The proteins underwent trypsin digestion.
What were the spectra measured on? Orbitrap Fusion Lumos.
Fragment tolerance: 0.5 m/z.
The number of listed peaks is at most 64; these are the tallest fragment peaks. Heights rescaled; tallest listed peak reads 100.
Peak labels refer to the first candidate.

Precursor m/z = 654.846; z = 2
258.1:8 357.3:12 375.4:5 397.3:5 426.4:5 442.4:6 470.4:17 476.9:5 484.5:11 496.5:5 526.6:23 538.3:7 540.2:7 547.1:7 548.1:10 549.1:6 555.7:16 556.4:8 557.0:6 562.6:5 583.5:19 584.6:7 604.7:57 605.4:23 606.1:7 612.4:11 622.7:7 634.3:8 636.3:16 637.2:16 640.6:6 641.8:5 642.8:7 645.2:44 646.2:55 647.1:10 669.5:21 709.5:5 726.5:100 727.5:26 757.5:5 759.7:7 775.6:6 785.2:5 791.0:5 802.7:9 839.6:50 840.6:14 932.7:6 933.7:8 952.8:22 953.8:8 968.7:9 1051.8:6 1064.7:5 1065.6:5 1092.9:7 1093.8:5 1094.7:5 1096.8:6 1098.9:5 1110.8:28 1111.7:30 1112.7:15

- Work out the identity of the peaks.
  {"726.5": "y7", "646.2": "p-H2O^2+", "839.6": "y8", "727.5": "y7 isotope", "526.6": "y10^2+", "952.8": "y9", "669.5": "y6", "583.5": "b5", "470.4": "b4", "840.6": "y8 isotope", "357.3": "b3", "612.4": "y5", "258.1": "b2", "953.8": "y9 isotope", "584.6": "b5 isotope", "538.3": "y4-NH3", "640.6": "b6", "442.4": "a4", "476.9": "y9^2+", "426.4": "y3"}

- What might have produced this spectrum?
  WAVLIGGGENHR, confident

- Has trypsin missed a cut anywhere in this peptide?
  No, none.